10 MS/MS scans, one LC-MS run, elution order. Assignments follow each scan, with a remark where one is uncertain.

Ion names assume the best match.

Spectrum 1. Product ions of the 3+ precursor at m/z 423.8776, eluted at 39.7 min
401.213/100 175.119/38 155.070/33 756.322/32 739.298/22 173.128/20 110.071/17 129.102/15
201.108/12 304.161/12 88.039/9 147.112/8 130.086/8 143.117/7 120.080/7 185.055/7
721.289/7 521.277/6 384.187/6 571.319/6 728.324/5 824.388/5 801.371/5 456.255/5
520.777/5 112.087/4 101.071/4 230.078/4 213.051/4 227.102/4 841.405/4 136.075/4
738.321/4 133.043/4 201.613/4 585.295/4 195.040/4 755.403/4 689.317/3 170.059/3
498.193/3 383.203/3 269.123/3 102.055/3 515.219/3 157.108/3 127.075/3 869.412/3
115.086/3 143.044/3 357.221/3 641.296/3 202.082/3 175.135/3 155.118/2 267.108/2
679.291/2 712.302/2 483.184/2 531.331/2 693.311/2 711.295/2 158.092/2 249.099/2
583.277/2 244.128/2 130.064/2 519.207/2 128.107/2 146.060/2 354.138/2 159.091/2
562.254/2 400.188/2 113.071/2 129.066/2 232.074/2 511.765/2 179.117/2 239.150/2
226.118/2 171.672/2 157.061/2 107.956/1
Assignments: 88.039 = imm(D), 102.055 = imm(E), 112.087 = imm(R-NH3), 157.108 = y1-H2O+, 158.092 = y1-NH3+, 175.119 = y1+, 201.108 = y3++, 202.082 = int. SN, 227.102 = int. PE, 304.161 = y2+, 383.203 = y3-H2O+, 384.187 = y3-NH3+, 401.213 = y3+, 456.255 = y8++, 498.193 = b4-NH3+, 515.219 = b4+, 571.319 = y5+, 738.321 = b7-H2O+, 739.298 = b7-NH3+, 755.403 = y7+, 756.322 = b7+, 869.412 = b8+
Hits:
  [+42.0106]-DSNRPSGIPER (80%)
  anything else (20%)

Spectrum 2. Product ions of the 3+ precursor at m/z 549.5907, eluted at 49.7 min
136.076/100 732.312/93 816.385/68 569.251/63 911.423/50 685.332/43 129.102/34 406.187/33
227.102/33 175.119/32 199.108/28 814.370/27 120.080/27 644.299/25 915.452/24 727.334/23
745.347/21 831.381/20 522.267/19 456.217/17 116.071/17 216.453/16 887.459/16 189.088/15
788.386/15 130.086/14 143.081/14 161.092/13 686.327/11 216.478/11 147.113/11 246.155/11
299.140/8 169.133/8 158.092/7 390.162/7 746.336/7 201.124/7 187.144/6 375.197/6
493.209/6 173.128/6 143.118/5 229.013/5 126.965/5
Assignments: 136.076 = imm(Y), 143.118 = a1+, 158.092 = y1-NH3+, 175.119 = y1+, 246.155 = y2+, 406.187 = y3+, 569.251 = y4+, 644.299 = b5+, 727.334 = b6-H2O+, 732.312 = y5+, 745.347 = b6+, 788.386 = a7+, 816.385 = b7+, 831.381 = y6+, 887.459 = a8+, 915.452 = b8+
Hits:
  [+57.0215]-LRSDDTAVYYC[+57.0215]AR (30%)
  LRSDD[+57.0215]TAVYYC[+57.0215]AR (20%)
  LRSD[+57.0215]DTAVYYC[+57.0215]AR (20%)
  anything else (30%)

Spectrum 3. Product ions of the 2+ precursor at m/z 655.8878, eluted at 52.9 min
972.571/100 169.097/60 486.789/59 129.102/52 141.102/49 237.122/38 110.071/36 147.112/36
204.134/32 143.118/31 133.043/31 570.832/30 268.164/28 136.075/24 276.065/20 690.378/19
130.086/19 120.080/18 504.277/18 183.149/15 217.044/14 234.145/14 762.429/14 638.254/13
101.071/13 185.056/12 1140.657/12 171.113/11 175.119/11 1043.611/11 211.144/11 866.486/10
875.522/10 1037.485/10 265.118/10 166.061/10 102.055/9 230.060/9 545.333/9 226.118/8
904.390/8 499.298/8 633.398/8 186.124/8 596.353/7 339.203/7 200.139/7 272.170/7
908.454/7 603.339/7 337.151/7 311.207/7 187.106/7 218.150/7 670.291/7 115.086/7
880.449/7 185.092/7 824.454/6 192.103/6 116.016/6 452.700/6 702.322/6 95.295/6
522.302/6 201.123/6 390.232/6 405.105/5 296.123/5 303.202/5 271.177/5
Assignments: 102.055 = imm(E), 129.102 = y1-H2O+, 130.086 = y1-NH3+, 143.118 = a2+, 147.112 = y1+, 171.113 = b2+, 234.145 = y2+, 268.164 = b3+, 311.207 = a4+, 339.203 = b4+, 486.789 = y8++, 522.302 = y9++, 570.832 = y10++, 633.398 = y5+, 762.429 = y6+, 875.522 = y7+, 972.571 = y8+, 1043.611 = y9+, 1140.657 = y10+
Hits:
  GLPAPIEK[+57.0215]TISK (70%)
  anything else (30%)

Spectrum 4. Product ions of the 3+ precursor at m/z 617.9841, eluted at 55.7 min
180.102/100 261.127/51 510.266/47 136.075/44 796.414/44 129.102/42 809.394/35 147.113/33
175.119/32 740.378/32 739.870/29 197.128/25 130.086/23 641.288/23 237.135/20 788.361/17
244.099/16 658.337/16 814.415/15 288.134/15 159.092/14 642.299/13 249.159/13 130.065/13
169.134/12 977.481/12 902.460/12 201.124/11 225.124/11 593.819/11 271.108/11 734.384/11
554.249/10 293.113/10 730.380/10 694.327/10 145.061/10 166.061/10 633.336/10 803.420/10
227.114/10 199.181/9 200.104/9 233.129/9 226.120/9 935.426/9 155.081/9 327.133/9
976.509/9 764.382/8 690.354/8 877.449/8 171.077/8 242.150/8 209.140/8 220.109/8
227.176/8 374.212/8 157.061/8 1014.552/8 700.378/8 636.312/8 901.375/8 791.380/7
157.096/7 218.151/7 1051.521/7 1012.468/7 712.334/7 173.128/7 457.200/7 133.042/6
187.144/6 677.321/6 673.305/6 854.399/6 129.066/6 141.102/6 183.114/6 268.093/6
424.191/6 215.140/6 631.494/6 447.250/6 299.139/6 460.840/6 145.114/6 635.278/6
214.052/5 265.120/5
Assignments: 136.075 = imm(Y), 175.119 = y1+, 197.128 = b2-CH4SO+, 233.129 = a2+, 261.127 = b2+, 374.212 = b3+, 424.191 = int. M[+15.9949]IY, 593.819 = y11++, 658.337 = y12++, 739.870 = y13++, 740.378 = y13++ isotope, 796.414 = y14++
Hits:
  LM[+15.9949]IYEGSK[+42.0106]RPSGVSNR (30%)
  anything else (70%)

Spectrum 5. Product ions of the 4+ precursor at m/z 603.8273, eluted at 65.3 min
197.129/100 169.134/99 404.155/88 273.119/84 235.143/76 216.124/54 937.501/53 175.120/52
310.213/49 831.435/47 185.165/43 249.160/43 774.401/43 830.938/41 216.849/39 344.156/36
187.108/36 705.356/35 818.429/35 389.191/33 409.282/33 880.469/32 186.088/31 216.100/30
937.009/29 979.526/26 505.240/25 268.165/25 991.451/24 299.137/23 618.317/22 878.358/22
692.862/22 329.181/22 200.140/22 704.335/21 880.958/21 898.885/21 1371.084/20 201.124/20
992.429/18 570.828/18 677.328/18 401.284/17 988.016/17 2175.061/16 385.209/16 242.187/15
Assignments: 175.120 = y1+, 268.165 = int. APV, 273.119 = b3+, 310.213 = int. PVL, 344.156 = b4+, 385.209 = y7++, 409.282 = int. PVLV, 570.828 = y10++, 692.862 = y12++, 774.401 = y13++, 830.938 = y14++, 831.435 = y14++ isotope, 880.469 = y15++, 937.009 = y16++
Hits:
  SGQAPVLVIYEDSKRPSGIPE[+14.0157]R (25%)
  SGQAPVLVIYEDSKR[+14.0157]PSGIPER (5%)
  anything else (70%)

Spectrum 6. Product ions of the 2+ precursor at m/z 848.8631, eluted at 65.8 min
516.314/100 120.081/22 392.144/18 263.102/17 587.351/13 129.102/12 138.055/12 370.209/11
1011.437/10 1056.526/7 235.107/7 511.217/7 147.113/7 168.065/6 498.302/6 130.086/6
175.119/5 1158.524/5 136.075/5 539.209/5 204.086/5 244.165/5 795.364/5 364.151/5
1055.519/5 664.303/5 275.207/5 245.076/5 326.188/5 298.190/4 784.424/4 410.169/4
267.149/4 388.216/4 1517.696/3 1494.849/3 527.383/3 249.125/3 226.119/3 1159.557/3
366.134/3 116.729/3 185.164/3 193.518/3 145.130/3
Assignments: 120.081 = imm(F), 129.102 = y1-H2O+, 130.086 = y1-NH3+, 147.113 = y1+, 226.119 = int. APG, 235.107 = a2+, 245.076 = int. DE, 263.102 = b2+, 275.207 = y2+, 364.151 = a3+, 370.209 = int. PGSK, 392.144 = b3+, 498.302 = y5-H2O+, 511.217 = a4+, 516.314 = y5+, 539.209 = b4+, 587.351 = y6+, 795.364 = y8+, 1011.437 = y10+
Hits:
  FDEFFSEGC[+47.9847]APGSKK (90%)

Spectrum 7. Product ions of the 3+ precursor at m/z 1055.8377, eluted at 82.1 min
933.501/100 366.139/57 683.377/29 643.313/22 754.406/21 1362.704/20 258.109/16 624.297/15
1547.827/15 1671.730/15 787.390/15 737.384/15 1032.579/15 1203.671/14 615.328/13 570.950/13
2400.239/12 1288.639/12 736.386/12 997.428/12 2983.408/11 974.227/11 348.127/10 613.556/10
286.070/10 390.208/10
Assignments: 258.109 = b3+, 624.297 = y5+, 737.384 = y6+, 933.501 = y8+, 1032.579 = y9+, 1362.704 = y12+, 1547.827 = y14+
Hits:
  GEADAM[+15.9949]SLDGGYVYTAGKC[+57.0215]GLVPVLAENYK with an M+1 precursor (60%)
  anything else (40%)

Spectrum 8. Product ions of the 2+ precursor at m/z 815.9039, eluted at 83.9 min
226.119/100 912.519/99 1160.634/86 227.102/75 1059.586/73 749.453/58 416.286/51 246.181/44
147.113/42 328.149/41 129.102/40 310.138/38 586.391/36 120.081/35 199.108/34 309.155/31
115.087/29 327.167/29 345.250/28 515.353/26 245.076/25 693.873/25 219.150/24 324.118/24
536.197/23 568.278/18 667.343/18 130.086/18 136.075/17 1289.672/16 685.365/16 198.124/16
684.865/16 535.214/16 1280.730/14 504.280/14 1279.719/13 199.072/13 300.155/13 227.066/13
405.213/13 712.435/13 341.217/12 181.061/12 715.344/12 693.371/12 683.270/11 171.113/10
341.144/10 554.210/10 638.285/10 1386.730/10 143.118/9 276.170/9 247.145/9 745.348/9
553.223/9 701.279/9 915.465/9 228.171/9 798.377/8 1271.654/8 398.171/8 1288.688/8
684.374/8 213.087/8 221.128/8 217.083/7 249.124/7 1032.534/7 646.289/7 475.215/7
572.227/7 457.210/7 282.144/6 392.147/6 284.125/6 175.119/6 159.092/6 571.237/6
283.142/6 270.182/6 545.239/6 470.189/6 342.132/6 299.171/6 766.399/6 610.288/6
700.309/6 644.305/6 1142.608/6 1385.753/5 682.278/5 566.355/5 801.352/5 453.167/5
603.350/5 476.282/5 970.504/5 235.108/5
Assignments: 120.081 = imm(F), 129.102 = y1-H2O+, 130.086 = y1-NH3+, 136.075 = imm(Y), 143.118 = int. AV-CO, 147.113 = y1+, 171.113 = int. AV, 199.108 = int. PQ[+0.9840]-CO, 213.087 = int. DP, 217.083 = a2+, 221.128 = int. TF-CO, 227.066 = b2-H2O+, 227.102 = int. PQ[+0.9840], 228.171 = y2-H2O+, 235.108 = int. YA, 245.076 = b2+, 246.181 = y2+, 249.124 = int. TF, 270.182 = int. VAV, 310.138 = int. PQ[+0.9840]T-H2O, 324.118 = b3-H2O+, 328.149 = int. PQ[+0.9840]T, 341.217 = int. AVAV, 342.132 = b3+, 345.250 = y3+, 398.171 = int. YYA, 405.213 = int. YAVA, 416.286 = y4+, 475.215 = int. PQ[+0.9840]TF, 515.353 = y5+, 545.239 = int. FYYA, 554.210 = b5-H2O+, 586.391 = y6+, 638.285 = int. PQ[+0.9840]TFY, 684.865 = y12-H2O++, 685.365 = y12-H2O++ isotope, 693.873 = y12++, 701.279 = b6-H2O+, 749.453 = y7+, 912.519 = y8+, 1059.586 = y9+, 1160.634 = y10+, 1289.672 = y11+, 1386.730 = y12+
Hits:
  EDPQ[+0.9840]TFYYAVAVVK (98%)

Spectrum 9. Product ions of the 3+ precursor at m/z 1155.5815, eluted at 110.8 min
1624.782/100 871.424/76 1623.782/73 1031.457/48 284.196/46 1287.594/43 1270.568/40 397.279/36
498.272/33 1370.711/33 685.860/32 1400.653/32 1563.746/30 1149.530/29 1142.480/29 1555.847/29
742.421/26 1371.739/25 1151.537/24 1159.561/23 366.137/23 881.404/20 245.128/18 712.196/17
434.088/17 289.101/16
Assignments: nothing assigned
Hits: no confident match

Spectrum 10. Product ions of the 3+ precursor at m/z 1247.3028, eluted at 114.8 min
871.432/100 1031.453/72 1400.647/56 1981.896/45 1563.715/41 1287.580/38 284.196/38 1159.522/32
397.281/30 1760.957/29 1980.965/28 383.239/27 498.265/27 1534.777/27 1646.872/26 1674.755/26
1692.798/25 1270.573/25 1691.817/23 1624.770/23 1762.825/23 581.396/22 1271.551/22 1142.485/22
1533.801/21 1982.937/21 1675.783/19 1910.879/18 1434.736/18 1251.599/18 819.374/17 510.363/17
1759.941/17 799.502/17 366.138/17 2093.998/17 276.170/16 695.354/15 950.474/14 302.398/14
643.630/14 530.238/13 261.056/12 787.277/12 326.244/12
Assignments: 276.170 = b2+, 284.196 = int. ALV, 326.244 = int. LVL, 383.239 = y3+, 397.281 = int. ALVL, 498.265 = y4+, 530.238 = int. LQQC[+57.0215], 819.374 = b7+, 871.432 = y7+, 1031.453 = y8+, 1142.485 = y9-NH3+, 1159.522 = y9+, 1270.573 = y10-NH3+, 1287.580 = y10+, 1400.647 = y11+, 1434.736 = b12+, 1533.801 = b13+, 1563.715 = y12+, 1646.872 = b14+, 1674.755 = y13-NH3+, 1691.817 = y13+, 1759.941 = b15+, 1760.957 = b15+ isotope, 1762.825 = y14+, 1980.965 = y16+, 2093.998 = y17+
Hits:
  FKDLGEENFK[+42.0106]ALVLIAFAQYLQQC[+57.0215]PFEDHVK (85%)
  anything else (15%)

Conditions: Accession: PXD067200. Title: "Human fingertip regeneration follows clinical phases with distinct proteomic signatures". The origin of the sample is Homo sapiens. Recorded for this sample: material: wound fluid; clinical group: fingertip amputation wound; treatment: silicone finger cap. Digestion of the proteins employed trypsin. Mass spectrometer used: Q Exactive HF.